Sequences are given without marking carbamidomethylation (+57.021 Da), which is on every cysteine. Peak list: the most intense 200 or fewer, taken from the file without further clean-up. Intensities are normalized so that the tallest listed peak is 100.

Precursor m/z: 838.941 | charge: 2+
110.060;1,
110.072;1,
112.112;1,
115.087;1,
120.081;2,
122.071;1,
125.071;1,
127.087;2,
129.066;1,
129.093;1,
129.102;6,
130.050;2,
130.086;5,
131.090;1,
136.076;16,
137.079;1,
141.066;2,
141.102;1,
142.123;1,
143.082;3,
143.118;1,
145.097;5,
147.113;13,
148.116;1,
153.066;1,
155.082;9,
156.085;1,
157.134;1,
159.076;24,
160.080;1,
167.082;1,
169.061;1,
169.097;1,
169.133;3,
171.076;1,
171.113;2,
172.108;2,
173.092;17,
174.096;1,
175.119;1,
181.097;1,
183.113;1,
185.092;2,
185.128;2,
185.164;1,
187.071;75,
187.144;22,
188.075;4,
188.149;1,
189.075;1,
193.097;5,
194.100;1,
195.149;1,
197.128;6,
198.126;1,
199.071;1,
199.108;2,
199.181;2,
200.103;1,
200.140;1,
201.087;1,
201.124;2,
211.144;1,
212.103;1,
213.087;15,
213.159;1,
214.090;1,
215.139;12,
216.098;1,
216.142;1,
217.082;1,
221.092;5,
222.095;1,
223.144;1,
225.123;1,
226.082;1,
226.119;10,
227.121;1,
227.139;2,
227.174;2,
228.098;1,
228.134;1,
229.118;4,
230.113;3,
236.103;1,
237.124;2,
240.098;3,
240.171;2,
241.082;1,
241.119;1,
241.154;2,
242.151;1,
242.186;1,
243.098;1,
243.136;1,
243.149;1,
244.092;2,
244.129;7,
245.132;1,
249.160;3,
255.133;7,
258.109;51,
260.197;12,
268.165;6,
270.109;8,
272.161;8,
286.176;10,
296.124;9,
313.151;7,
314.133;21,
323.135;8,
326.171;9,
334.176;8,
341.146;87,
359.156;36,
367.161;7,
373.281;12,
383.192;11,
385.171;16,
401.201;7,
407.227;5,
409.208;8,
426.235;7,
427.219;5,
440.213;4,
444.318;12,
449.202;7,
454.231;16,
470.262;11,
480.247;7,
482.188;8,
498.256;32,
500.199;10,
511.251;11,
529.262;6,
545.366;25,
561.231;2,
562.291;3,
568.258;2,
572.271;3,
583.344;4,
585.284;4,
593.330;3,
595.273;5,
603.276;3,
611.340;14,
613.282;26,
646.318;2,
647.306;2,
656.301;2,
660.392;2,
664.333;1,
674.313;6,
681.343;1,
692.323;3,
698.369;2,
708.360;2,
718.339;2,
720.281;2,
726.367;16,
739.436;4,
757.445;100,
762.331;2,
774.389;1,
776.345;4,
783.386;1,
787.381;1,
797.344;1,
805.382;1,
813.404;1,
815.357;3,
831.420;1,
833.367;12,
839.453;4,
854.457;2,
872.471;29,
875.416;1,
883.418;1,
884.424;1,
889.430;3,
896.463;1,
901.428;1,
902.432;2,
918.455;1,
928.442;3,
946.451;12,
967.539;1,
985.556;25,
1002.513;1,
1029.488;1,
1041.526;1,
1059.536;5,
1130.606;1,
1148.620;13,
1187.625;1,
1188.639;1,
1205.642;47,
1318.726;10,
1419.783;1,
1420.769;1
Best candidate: DAATLGYIDPDTALIK
Posterior probability: 99%
Mods: none | Theoretical neutral mass: 1675.8669 Da | Matched intensity: 76% | Cleavages seen: 14 of 15 | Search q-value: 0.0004 | Neutral mass: 1675.867 Da | Order not shown by the fragments: D1-A2
Ion assignments: 115.087 internal-AA-CO, 129.102 y1-H2O, 130.086 y1-NH3, 131.090 y1-NH3+i, 136.076 imm. Y, 137.079 imm. Y+i, 143.082 internal-AA, 143.118 internal-LG-CO, 145.097 internal-AT-CO, 147.113 y1, 148.116 y1+i, 155.082 internal-AT-H2O, 156.085 internal-AT-H2O+i, 157.134 internal-AL-CO, 159.076 a2, 160.080 a2+i, 169.061 b2-H2O, 171.113 internal-LG, 173.092 internal-AT, 174.096 internal-AT+i, 185.092 internal-DP-CO, 185.128 internal-AL, 187.071 b2, 187.144 internal-TL-CO, 188.075 b2+i, 188.149 internal-TL-CO+i, 193.097 internal-GY-CO, 194.100 internal-GY-CO+i, 197.128 internal-TL-H2O, 199.071 internal-DT-H2O, 199.181 internal-LI-CO, 201.124 internal-ID-CO, 213.087 internal-DP, 214.090 internal-DP+i, 215.139 internal-TL, 216.142 internal-TL+i, 217.082 internal-DT, 221.092 internal-GY, 222.095 internal-GY+i, 226.119 internal-AAT-H2O, 227.121 internal-AAT-H2O+i, 227.174 internal-LI, 229.118 internal-ID, 230.113 a3, 240.098 b3-H2O, 242.186 y2-H2O, 244.129 internal-AAT, 245.132 internal-AAT+i, 258.109 b3, 260.197 y2, 268.165 internal-ATL-H2O, 272.161 internal-TLG, 286.176 internal-ATL, 296.124 internal-PDT-H2O, 314.133 internal-PDT, 326.171 internal-IDP, 334.176 internal-LGY, 341.146 b4-H2O, 359.156 b4, 373.281 y3, 385.171 internal-PDTA, 401.201 internal-DTAL, 444.318 y4, 449.202 internal-GYID, 454.231 b5-H2O, 498.256 internal-PDTAL, 511.251 b6-H2O, 529.262 b6, 545.366 y5, 611.340 internal-PDTALI, 660.392 y6, 664.333 a7, 674.313 b7-H2O, 692.323 b7, 739.436 y7-H2O, 757.445 y7, 854.457 y8-H2O, 872.471 y8, 902.432 b9-H2O, 967.539 y9-H2O, 985.556 y9, 1130.606 y10-H2O, 1148.620 y10, 1187.625 y11-H2O, 1188.639 y11-H2O+i, 1205.642 y11, 1318.726 y12, 1419.783 y13

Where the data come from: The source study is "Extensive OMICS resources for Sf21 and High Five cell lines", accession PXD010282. Species in the dataset: Spodoptera frugiperda and Trichoplusia ni. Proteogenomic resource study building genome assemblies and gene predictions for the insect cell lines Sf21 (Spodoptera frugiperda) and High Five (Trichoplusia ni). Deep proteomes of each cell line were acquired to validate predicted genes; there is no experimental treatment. For digestion, trypsin was used. Peaks come from MaxQuant's processed lists, in which most multiply charged fragments are given as 1+.